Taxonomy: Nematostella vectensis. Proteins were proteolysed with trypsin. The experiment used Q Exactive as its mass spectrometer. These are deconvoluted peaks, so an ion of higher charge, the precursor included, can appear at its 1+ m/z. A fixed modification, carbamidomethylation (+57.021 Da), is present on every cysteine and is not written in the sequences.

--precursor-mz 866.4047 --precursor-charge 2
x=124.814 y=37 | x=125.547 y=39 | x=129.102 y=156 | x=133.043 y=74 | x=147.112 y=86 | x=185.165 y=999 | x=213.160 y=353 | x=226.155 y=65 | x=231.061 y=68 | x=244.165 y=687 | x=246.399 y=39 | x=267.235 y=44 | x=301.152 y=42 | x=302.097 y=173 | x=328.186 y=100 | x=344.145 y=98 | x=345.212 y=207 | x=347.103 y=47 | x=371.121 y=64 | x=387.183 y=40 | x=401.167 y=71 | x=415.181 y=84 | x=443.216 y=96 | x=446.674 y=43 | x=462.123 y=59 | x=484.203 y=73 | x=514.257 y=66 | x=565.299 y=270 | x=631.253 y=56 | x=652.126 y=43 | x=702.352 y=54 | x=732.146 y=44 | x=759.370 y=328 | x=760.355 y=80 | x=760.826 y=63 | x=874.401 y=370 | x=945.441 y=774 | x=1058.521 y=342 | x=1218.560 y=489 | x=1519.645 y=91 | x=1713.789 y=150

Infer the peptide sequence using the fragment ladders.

At charge 2+, a precursor m/z of 866.4047 gives a neutral mass of 1730.795 Da.

y-ion ladder, read starting at the C-terminus, from H2O plus a proton (19.018):
y1 147.112: +128.094 = K
y2 244.165: +97.053 = P
y3 345.212: +101.047 = T
y5 565.299: +220.087 = a gap (could be G + Y, in either order)
y6 702.352: +137.053 = H
y7 759.370: +57.018 = G
y8 874.401: +115.031 = D
y9 945.441: +71.040 = A
y10 1058.521: +113.080 = L/I
y11 1218.560: +160.039 = C(+57.02)
y(n) 1519.645: +301.085 = a gap, left open
Spacing between the final y ion and MH+: 212.16 = a gap (could be L/I + V, in either order)

b series, N-terminal end first, starting from the mass of a proton (1.007):
b2 213.160: +212.153 = a gap (could be L/I + V, in either order)
b3 328.186: +115.026 = D
b4 443.216: +115.030 = D
b5 514.257: +71.041 = A

Combined: [gap 212.153]DDACLADGH[gap 220.087]TPK. These steps give only the mass of each gap. Read L as L or I.

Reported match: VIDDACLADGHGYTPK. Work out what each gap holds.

- VI: calculated 212.152, observed 212.153
- GY: calculated 220.085, observed 220.087
Its calculated mass is 1730.793 Da, and the precursor gives 1730.795.

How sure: 99%
Matched peaks: 129.102 = y1-H2O, 133.043 = imm(C(cam)), 147.112 = y1, 185.165 = a2, 213.160 = b2, 226.155 = y2-H2O, 231.061 = internal-DD, 244.165 = y2, 302.097 = internal-DDA, 328.186 = b3, 344.145 = internal-IDD, 345.212 = y3, 347.103 = internal-DAC, 415.181 = internal-IDDA, 443.216 = b4, 514.257 = b5, 565.299 = y5, 702.352 = y6, 759.370 = y7, 874.401 = y8, 945.441 = y9, 1058.521 = y10, 1218.560 = y11, 1519.645 = y14